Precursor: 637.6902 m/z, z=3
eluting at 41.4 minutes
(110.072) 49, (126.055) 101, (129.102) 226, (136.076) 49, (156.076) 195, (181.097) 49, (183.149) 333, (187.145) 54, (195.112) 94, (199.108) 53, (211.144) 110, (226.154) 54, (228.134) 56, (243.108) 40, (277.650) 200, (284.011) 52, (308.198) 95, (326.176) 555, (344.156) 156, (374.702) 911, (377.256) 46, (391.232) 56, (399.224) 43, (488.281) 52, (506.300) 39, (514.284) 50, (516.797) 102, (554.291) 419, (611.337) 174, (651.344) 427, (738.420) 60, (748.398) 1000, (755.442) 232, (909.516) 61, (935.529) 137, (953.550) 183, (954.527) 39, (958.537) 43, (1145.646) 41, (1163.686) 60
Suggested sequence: KTLNLNAPTPIPPPITSH [0.90]
Mass error: -7.2 ppm; Bonds covered: 8 of 17; Taxon: Homo sapiens; Precursor neutral mass: 1910.049 Da; Residues whose order the peaks leave open: K1-A7, P8-T9, P10-I11, P14-I15
Ion assignments:
(110.072) 49 [immonium H], (126.055) 101 [n/a], (129.102) 226 [n/a], (136.076) 49 [n/a], (156.076) 195 [y1], (181.097) 49 [internal PT-H2O], (183.149) 333 [internal PI-CO], (187.145) 54 [n/a], (195.112) 94 [internal PP], (199.108) 53 [internal PT], (211.144) 110 [internal PI], (226.154) 54 [n/a], (228.134) 56 [internal LN], (243.108) 40 [y2], (277.650) 200 [y5++], (284.011) 52 [n/a], (308.198) 95 [internal PIP], (326.176) 555 [y6++], (344.156) 156 [y3], (374.702) 911 [y7++], (377.256) 46 [n/a], (391.232) 56 [n/a], (399.224) 43 [internal PITS], (488.281) 52 [n/a], (506.300) 39 [internal PTPIP], (514.284) 50 [n/a], (516.797) 102 [b10-H2O++], (554.291) 419 [y5], (611.337) 174 [n/a], (651.344) 427 [y6], (738.420) 60 [b7-NH3], (748.398) 1000 [y7], (755.442) 232 [b7], (909.516) 61 [n/a], (935.529) 137 [b9-H2O], (953.550) 183 [b9], (954.527) 39 [n/a], (958.537) 43 [y9], (1145.646) 41 [n/a], (1163.686) 60 [b11]

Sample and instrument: Organism of origin: Homo sapiens. The fragmentation method was HCD.